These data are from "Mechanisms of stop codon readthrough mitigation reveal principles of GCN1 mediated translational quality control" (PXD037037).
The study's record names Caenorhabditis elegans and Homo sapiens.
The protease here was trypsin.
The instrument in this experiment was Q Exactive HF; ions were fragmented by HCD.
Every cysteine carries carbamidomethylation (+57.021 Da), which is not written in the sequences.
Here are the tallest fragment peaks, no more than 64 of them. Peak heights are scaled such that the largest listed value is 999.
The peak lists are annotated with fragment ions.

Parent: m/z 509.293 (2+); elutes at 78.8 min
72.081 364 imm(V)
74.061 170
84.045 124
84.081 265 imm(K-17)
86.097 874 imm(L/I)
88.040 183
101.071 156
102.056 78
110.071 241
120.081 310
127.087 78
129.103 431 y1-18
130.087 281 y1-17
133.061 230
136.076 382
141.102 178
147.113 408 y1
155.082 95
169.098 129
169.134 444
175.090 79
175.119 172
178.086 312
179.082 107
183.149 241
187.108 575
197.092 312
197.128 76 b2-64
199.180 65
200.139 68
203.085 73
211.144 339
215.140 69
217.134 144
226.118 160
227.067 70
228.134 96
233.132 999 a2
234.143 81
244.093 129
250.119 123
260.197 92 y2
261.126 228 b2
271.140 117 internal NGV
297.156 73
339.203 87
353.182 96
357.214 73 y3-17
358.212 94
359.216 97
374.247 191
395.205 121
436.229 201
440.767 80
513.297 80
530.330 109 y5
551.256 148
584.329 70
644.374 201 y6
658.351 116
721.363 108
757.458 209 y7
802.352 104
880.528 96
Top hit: M(+15.99)ILNGVNLK
P(correct): 99%
Molecular formula: C44H80N12O13S
Share of listed intensity explained: 38%
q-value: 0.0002
Stretches of unproven order: M1-I2, G5-N7